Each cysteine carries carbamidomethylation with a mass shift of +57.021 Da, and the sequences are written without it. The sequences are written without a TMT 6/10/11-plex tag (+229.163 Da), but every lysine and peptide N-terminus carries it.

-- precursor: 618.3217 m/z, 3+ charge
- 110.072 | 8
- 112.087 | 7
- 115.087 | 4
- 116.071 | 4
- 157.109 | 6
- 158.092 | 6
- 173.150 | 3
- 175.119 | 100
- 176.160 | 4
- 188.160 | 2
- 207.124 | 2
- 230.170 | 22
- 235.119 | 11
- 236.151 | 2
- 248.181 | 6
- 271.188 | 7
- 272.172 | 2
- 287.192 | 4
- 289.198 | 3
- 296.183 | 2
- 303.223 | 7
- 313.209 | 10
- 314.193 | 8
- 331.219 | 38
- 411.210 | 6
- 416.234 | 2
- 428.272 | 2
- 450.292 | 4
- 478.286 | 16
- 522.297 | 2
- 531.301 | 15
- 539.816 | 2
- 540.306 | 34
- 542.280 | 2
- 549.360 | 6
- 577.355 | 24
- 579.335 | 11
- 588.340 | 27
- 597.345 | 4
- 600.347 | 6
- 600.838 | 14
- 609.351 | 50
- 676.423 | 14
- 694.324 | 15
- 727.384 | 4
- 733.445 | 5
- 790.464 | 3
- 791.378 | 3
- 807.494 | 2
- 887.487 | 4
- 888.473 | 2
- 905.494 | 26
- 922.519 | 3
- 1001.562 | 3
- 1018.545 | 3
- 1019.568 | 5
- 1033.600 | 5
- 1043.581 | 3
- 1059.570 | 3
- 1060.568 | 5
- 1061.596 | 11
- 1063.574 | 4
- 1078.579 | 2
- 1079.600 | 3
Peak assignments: 175.119 [y1]; 272.172 [y2]; 428.272 [y3]; 727.384 [y6]; 287.192 [b1]; 416.234 [b2]; 694.324 [b4]; 791.378 [b5]; 157.109 [y1-H2O]; 158.092 [y1-NH3]; 110.072 [immonium H]; 112.087 [immonium R-NH3]; 230.170 [intact tag]
Proposed sequence: GEYDPHVVPSDRPR - 99%
Molecular formula: C78[13C]4H126N23[15N]O25 | Mass error: +0.1 ppm | Intensity explained: 29% | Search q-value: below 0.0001 | Protein's organism: Synechococcus elongatus | Residues the ladder does not order: Y3-D4, H6-V8, P9-D11
Another precursor seems to contribute: TFVVGGDRR [z=2] - 331.219 [y2]; 478.286 [b2]; 577.355 [b3]; 676.423 [b4]; 733.445 [b5]; 790.464 [b6]; 905.494 [b7]; 1061.596 [b8]

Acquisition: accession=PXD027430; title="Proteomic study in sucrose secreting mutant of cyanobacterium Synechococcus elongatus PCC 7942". Material from Synechococcus elongatus PCC 7942 = FACHB-805 was analysed. Conditions of this sample: strain: PCC 7942. The digestion used trypsin. Spectrometer: Q Exactive HF.